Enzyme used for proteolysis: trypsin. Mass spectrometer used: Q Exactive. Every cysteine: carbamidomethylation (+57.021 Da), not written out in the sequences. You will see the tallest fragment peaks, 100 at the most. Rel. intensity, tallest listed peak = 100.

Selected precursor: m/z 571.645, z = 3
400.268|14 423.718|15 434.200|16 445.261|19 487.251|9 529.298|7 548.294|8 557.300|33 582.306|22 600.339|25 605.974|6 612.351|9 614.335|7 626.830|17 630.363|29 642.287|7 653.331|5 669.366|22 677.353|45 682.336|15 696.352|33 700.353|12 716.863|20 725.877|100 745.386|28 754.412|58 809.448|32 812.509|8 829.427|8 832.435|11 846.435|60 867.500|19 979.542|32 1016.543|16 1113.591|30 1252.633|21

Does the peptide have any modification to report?
No, none to report.

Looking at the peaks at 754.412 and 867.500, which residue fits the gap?
The spacing of 113.088 matches leucine or isoleucine (L/I), whose residue mass is 113.084.

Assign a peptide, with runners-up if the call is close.
KGVSDLPGLTDTEKPR
Estimated probability: 0.99
Other candidates: none

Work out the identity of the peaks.
y7 846.435
b8 754.412
y10++ 557.300
y10 1113.591
y5 630.363
y6 745.386
b6 600.339
b9 867.500
y9 1016.543
y7++ 423.718
y3 400.268
y5-H2O 612.351
b5 487.251
y10-H2O++ 548.294

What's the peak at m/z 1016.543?
m/z 1016.543 is due to y9, that is, the last 9 residues (GLTDTEKPR), charge 1+.

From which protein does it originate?
Small ribosomal subunit protein eS6y (RPS6B, P51430), residues 118 to 133.

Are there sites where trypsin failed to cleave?
1 altogether: after K1.